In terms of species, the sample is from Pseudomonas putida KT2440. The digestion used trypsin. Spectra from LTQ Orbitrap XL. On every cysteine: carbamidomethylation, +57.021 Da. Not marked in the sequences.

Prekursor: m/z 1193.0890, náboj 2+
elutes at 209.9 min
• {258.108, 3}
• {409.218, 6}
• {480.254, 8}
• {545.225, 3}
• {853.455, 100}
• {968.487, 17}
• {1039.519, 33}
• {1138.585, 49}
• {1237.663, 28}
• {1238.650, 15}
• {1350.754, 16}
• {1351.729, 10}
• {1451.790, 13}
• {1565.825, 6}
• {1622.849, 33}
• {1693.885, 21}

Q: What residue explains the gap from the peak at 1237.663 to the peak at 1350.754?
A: Peak-to-peak difference 113.091; matches leucine or isoleucine (L/I), residue mass 113.084.

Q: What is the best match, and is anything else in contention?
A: {"AADAESFAGNTLVVADPYLAYAR": "very strong, 99%"}

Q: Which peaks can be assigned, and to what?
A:
b3	258.108
y3	409.218
y4	480.254
b6	545.225
y7	853.455
y8	968.487
y9	1039.519
y10	1138.585
y11	1237.663
y12	1350.754
y13	1451.790
y14	1565.825
y15	1622.849
y16	1693.885

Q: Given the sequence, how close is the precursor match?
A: From the calculated m/z, 1193.0897, an error of -0.6 ppm follows.